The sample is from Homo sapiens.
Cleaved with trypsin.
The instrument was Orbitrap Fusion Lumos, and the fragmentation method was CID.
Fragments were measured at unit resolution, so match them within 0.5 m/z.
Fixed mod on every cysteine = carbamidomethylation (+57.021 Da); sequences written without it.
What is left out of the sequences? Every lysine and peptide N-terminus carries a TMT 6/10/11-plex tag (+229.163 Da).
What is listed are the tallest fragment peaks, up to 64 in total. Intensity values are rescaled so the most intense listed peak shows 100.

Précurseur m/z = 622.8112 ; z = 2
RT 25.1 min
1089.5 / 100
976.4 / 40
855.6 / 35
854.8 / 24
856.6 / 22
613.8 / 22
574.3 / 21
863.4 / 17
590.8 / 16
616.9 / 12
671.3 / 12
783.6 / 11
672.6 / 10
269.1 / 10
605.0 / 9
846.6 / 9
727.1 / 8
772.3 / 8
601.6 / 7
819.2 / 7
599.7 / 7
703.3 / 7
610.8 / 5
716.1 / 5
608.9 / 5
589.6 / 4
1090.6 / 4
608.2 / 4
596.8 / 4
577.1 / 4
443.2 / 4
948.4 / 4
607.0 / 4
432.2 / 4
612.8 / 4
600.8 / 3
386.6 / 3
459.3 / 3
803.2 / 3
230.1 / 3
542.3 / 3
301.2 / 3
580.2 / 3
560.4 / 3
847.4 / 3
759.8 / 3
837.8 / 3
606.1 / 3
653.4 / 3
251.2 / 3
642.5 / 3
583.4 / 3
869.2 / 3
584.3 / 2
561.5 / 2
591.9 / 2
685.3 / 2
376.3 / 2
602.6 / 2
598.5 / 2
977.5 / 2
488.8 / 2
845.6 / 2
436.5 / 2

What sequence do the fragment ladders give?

The precursor ion (m/z 622.8112, charge 2+) has a neutral mass of 1243.608 Da.

y ions: C-terminus first, starting mass water plus a proton (19.018):
y2 269.1: +250.1 = possibly H + L/I, or S + Y
y4 542.3: +273.2 = possibly C(+57.02) + L/I, or S + W
y5 671.3: +129.0 = E
What is left from the last y ion to MH+: 573.3 = a stretch of undetermined residues

b ladder (N-terminus first), start = proton (1.007):
b2 459.3: +458.3 = possibly D + N, or Q + T, after taking off the terminal +229.16
b3 574.3: +115.0 = D
b4 703.3: +129.0 = E
b5 863.4: +160.1 = C(+57.02)
b6 976.4: +113.0 = L/I
b7 1089.5: +113.1 = L/I
Between the last b ion and the whole peptide (MH+ - H2O): 137.1 = H

These steps get as far as {458.3}DECLLH, leaving the gaps open. Mass does not tell L from I, so L stands for either.

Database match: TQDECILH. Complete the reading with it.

458.3 = [+229.1629]-TQ (calculated 458.269)
Total: 1243.607 Da calculated, 1243.608 Da from the precursor.

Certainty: 0.99
Peak identities: 269.1 is y2+ | 542.3 is y4+ | 671.3 is y5+ | 459.3 is b2+ | 574.3 is b3+ | 703.3 is b4+ | 863.4 is b5+ | 976.4 is b6+ | 1089.5 is b7+ | 251.2 is y2-H2O+ | 653.4 is y5-H2O+ | 685.3 is b4-H2O+ | 948.4 is a6+ | 613.8 is parent-H2O++ | 977.5 is b6+ M+1 | 1090.6 is b7+ M+1